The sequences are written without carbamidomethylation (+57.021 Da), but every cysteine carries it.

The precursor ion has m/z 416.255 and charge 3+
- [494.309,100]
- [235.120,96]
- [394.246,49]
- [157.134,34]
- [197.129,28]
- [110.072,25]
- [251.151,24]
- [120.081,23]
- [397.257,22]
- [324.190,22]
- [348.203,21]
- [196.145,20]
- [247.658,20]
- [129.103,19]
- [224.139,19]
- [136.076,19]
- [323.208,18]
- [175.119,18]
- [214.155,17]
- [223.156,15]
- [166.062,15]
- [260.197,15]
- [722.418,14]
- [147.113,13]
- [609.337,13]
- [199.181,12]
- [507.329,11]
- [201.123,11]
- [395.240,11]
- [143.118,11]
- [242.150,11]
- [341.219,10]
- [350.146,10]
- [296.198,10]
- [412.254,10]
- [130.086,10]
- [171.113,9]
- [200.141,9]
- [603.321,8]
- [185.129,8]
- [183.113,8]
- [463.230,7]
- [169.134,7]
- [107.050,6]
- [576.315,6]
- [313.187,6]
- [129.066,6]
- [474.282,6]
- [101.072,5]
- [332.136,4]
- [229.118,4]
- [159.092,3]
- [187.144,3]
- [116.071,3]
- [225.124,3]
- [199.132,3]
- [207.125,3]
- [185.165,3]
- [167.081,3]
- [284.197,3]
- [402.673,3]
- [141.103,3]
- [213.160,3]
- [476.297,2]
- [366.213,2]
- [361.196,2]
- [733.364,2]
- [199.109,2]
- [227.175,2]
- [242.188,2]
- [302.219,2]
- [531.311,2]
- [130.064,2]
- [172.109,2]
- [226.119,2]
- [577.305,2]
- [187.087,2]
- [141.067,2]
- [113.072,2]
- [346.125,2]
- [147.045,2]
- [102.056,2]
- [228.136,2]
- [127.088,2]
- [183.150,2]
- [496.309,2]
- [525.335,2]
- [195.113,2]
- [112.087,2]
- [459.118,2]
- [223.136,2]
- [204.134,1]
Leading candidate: QLVAIIDPHIK - 0.99
Molecular formula: C58H99N15O15 | Theoretical neutral mass: 1245.7445 Da | Matched intensity: 72% | Protein's organism: Neurospora crassa | Residues whose order the peaks leave open: Q1-L2
Fragment ions: 494.309: y4, 235.120: int(PH), 394.246: b4-H2O, 157.134: int(AI-CO), 110.072: imm. H, 251.151: int(HI), 397.257: y3, 324.190: b3-NH3, 348.203: int(PHI), 247.658: y4^2, 129.103: y1-H2O, 224.139: b2-H2O, 323.208: b3-H2O, 214.155: a2, 223.156: int(HI-CO), 260.197: y2, 722.418: y6, 147.113: y1, 609.337: y5, 199.181: int(II-CO), 507.329: b5-H2O, 201.123: int(ID-CO), 143.118: int(VA-CO), 242.150: b2, 341.219: b3, 350.146: int(DPH), 412.254: b4, 130.086: y1-NH3, 171.113: int(VA), 185.129: int(AI), 463.230: int(IDPH), 101.072: a1, 229.118: int(ID), 225.124: b2-NH3, 199.132: y3^2, 207.125: int(PH-CO), 185.165: int(LV-CO), 284.197: int(LVA), 213.160: int(LV), 476.297: y4-H2O, 227.175: int(II), 242.188: y2-H2O, 525.335: b5

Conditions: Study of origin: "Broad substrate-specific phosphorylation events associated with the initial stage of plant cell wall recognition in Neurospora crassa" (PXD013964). The analysed material came from Neurospora crassa. Conditions of this sample: strain: FGSC 2489; genotype: wild type; medium: Vogel's salts, pre-grown on 2% sucrose; treatment: cellobiose; dose: 0.5%; time: 2 minute. The proteins had been digested by trypsin. Recorded on Q Exactive.